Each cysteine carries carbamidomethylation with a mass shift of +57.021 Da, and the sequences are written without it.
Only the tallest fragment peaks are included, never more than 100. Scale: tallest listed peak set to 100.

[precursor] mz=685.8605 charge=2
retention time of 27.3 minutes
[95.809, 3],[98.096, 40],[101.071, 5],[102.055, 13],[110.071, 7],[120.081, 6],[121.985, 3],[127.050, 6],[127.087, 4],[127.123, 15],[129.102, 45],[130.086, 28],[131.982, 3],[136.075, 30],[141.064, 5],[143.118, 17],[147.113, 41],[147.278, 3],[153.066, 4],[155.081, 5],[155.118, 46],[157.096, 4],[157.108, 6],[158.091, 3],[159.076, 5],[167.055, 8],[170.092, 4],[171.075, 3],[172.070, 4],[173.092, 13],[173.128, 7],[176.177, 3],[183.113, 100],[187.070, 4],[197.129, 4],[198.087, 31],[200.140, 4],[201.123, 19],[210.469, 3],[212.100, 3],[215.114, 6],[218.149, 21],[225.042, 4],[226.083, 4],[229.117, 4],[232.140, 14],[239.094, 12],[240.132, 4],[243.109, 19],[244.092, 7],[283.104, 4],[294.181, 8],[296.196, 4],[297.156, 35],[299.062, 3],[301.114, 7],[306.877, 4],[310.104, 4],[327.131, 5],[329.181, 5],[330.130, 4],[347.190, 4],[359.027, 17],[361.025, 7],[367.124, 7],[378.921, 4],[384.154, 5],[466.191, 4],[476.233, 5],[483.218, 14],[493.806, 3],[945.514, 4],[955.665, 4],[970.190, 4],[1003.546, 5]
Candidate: [Delta:H(2)C(2)]-VGNEGVITVEEAK (good)
Modified residues: an acetaldehyde adduct on the N-terminus; Theoretical neutral mass: 1369.7089 Da; Error: -1.8 ppm; Share of listed intensity explained: 58%; Cleavages seen: 8 of 12; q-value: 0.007; Residues the ladder does not order: V1-G2, V6-V9
Fragment annotation: b2+ (183.11); a2+ (155.12); y1-H2O+ (129.10); y1+ (147.11); a1+ (98.10); b3+ (297.16); y1-NH3+ (130.09); y2+ (218.15); y2-NH3+ (201.12); b5+ (483.22); imm E (102.06); internal GNE (301.11); internal NE (244.09); y3-H2O+ (329.18); y4+ (476.23); internal EG-CO (159.08); internal NE-H2O (226.08); b5-NH3+ (466.19); internal GN (172.07); y2-H2O+ (200.14); internal VE (229.12); internal GNE-H2O (283.10); internal EG (187.07); y9+ (945.51); internal GV (157.10); internal EEA (330.13); y3+ (347.19)

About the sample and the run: The digesting enzyme was trypsin. Tandem mass spectra were obtained on Q Exactive Plus by means of HCD fragmentation.